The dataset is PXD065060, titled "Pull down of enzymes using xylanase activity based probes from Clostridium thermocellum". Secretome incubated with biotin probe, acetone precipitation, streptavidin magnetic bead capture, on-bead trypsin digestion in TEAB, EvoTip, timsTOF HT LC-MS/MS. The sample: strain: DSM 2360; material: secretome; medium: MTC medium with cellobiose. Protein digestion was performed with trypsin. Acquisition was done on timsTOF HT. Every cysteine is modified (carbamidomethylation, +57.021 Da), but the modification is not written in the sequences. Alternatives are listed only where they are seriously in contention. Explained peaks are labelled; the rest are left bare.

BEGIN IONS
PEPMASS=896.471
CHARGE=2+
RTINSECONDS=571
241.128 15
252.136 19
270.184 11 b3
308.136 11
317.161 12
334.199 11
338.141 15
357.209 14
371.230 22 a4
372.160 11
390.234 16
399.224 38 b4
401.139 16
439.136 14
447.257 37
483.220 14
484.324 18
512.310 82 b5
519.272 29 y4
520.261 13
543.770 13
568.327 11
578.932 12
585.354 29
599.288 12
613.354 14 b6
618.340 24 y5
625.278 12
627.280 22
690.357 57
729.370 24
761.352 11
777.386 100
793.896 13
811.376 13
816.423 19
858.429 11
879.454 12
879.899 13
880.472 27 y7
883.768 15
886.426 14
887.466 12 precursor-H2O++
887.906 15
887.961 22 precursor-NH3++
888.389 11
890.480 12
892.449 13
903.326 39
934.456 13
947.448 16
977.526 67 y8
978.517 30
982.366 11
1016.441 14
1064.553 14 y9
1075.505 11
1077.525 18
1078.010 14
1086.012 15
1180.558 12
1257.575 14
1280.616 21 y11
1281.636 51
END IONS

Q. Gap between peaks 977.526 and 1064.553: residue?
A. The interval measures 87.027 and matches serine (S), residue mass 87.032.

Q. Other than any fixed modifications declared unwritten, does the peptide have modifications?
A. No, nothing to report.

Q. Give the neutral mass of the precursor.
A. In daltons, 1790.927, from (m/z − 1.00728) × 2.

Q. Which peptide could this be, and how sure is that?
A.
#1 IGVELTDSPYVVVNMR [0.99]

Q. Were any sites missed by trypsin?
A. Count: 0.

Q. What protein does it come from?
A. Phosphoenolpyruvate carboxykinase [GTP] (pckG, A3DJE3), residues 135 to 150.

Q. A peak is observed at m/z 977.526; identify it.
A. m/z 977.526 is due to y8, that is, the last 8 residues (PYVVVNMR), charge 1+.

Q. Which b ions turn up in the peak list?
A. b3, b4, b5 and b6.